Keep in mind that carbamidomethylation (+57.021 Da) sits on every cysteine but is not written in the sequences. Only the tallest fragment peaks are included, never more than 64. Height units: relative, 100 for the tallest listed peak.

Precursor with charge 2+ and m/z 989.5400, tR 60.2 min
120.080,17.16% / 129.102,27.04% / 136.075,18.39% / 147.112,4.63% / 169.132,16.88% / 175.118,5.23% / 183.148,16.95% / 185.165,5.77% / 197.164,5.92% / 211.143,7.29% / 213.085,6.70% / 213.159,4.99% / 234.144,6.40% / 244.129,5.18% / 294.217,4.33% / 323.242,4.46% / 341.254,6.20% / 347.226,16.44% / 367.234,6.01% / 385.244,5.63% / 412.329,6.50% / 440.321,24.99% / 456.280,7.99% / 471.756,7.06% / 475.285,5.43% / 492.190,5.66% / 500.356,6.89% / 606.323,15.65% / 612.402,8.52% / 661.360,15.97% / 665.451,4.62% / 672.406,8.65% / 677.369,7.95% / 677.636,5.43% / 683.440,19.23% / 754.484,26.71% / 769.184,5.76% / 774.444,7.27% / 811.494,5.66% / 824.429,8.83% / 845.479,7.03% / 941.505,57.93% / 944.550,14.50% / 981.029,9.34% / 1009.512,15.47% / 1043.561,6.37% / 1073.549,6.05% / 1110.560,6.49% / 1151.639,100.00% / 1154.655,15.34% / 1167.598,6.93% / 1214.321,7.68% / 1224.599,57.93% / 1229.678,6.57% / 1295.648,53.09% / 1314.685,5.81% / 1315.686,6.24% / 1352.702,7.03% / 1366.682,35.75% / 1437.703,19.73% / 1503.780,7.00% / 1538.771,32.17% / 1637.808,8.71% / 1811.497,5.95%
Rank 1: KVLVTAAAGGTGQFAMQLSK 99%
Formula: C87H148N24O26S
Calculated monoisotopic mass: 1977.0717 Da
Precursor mass error: -3.2 ppm
From protein: Prostaglandin reductase 3 (PTGR3, Q8N4Q0)
Protein's organism: Homo sapiens
Observed mass: 1977.065 Da
Order not shown by the fragments: K1-L3, G12-Q13
What each peak is:
mz,ion
1224.599,y12
1295.648,y13
1366.682,y14
1538.771,y16
129.102,y1-H2O
754.484,b8
440.321,b4
1437.703,y15
683.440,b7
120.080,Imm-F
347.226,y3
606.323,y5
1009.512,y9
1154.655,b13
981.029,parent-NH3(2+)
824.429,y7
1637.808,y17
612.402,b6
677.369,y6
211.143,b2-NH3
1503.780,b16
1167.598,y11
412.329,a4
1110.560,y10
234.144,y2
341.254,b3
185.165,int. VL-CO
811.494,b9
385.244,int. LVTA
475.285,y4
244.129,int. TAA
213.159,int. VL
147.112,y1
323.242,b3-H2O

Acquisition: The sample under study is from Homo sapiens. The digesting enzyme was trypsin. The technique used to fragment the peptides was HCD.